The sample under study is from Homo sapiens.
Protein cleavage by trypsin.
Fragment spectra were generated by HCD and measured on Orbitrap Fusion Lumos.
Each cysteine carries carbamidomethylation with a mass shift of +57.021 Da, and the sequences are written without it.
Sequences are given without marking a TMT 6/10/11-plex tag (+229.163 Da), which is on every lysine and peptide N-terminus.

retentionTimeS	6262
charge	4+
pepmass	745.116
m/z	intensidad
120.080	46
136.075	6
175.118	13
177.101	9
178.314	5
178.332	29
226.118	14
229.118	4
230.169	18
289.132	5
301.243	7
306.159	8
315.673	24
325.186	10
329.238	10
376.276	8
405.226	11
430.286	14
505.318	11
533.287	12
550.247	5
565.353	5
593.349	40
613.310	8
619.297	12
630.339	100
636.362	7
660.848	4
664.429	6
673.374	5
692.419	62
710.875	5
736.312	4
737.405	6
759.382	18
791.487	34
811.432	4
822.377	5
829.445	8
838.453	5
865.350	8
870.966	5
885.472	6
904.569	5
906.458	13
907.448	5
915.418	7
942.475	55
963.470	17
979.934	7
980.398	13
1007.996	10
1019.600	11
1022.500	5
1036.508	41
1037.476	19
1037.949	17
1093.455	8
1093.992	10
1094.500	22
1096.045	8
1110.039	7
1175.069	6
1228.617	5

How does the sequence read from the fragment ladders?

Precursor neutral mass is 2976.435 Da (m/z 745.116, charge state 4+).

y fragments, read from the C-terminus, starting with one water and one proton (19.018):
y1 175.118: +156.100 = R
y2 306.159: +131.041 = M
y3 405.226: +99.067 = V
y4 533.287: +128.061 = Q
y5 630.339: +97.052 = P
y6 759.382: +129.043 = E
y7 906.458: +147.076 = F
y8 963.470: +57.012 = G
y9 1094.500: +131.030 = M
What is left from the last y ion to MH+: 1882.94 = a gap, not read here

b series, read from the N-terminus, beginning at a proton (1.007):
b1 329.238: +328.231 = V with the terminal +229.16
b2 430.286: +101.048 = T
b3 593.349: +163.063 = Y
b4 692.419: +99.070 = V
b5 791.487: +99.068 = V
b6 904.569: +113.082 = L/I
b7 1019.600: +115.031 = D

Given the precursor mass, the b ion at 1019.600 and the y ion at 1094.500 break bonds that are 864.35 apart: a gap, not read here

From these steps alone: VTYVVLD{864.35}MGFEPQVMR. Any L could be I.

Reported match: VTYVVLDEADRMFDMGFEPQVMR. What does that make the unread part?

864.35: EADRMFD, 864.344 by calculation
The whole peptide comes to 2976.439 Da, against 2976.435 measured.

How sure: 99%
What each peak is: {"630.339": "y5", "692.419": "b4", "942.475": "b14++", "120.080": "imm. F", "1036.508": "b16++", "593.349": "b3", "791.487": "b5", "315.673": "y5++", "1094.500": "y9", "759.382": "y6", "230.169": "tag ion", "963.470": "y8", "226.118": "int(PQ)", "430.286": "b2", "175.118": "y1", "906.458": "y7", "533.287": "y4", "1019.600": "b7", "405.226": "y3", "325.186": "int(PQV)", "329.238": "b1", "1007.996": "b15++", "1093.992": "y18++", "613.310": "y5-NH3", "306.159": "y2", "915.418": "y15++", "1110.039": "b17++", "979.934": "y16++", "301.243": "a1", "136.075": "imm. Y", "822.377": "y13++", "550.247": "int(DRMF)", "289.132": "y2-NH3", "904.569": "b6", "565.353": "a3", "811.432": "b12++", "229.118": "int(LD)"}